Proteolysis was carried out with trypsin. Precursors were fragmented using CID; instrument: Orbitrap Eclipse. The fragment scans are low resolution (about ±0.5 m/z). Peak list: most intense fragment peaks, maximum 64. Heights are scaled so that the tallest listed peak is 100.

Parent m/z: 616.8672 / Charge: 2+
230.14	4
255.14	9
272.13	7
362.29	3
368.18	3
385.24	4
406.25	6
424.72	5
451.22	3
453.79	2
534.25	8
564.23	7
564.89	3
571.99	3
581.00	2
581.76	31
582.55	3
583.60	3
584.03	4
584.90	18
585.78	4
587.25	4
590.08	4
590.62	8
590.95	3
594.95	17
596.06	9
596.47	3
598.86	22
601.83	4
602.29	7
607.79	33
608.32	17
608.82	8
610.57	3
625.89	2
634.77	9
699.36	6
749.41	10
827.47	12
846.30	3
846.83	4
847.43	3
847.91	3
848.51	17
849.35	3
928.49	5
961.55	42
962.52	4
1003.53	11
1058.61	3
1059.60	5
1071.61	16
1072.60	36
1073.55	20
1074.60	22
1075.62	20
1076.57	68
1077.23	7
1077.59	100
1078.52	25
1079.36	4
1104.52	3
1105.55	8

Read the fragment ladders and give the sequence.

The precursor m/z of 616.8672 at charge 2+ translates to a neutral mass of 1231.720 Da.

y series from the C-terminal end, starting value H2O + H+ (19.018):
y2 272.13: +253.11 = perhaps P + R (order unknown)
y3 385.24: +113.11 = L/I
y(n) 699.36: +314.12 = perhaps Q + W (order unknown)
y(n) 827.47: +128.11 = Q
Delta mass, final y ion to intact peptide (MH+): 405.26 = T with the terminal +304.21

Reading the b ions from the N-terminus, with a proton (1.007) as the start:
b1 406.25: +405.24 = T with the terminal +304.21
b2 534.25: +128.00 = Q
b4 749.41: +215.16 = perhaps N + T, or Q + S (order unknown)
b5 848.51: +99.10 = V
b6 961.55: +113.04 = L/I
b7 1058.61: +97.06 = P
How far from the last b ion to MH+ minus water? 156.11 = R

These singly charged ions give only part of the sequence: (tmtpro)-TQ{215.16}VLPR. Read L as L or I.

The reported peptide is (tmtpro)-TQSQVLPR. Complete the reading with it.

215.16 Da is SQ, whose residues add up to 215.091.
Total: 1231.721 Da calculated, 1231.720 Da from the precursor.

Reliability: firm, 99%
Fragment matches:
255.14 → y2-NH3
272.13 → y2
368.18 → y3-NH3
385.24 → y3
406.25 → b1
534.25 → b2
607.79 → p-H2O(2+)
699.36 → y6
749.41 → b4
827.47 → y7
848.51 → b5
849.35 → b5 isotope
961.55 → b6
962.52 → b6 isotope
1058.61 → b7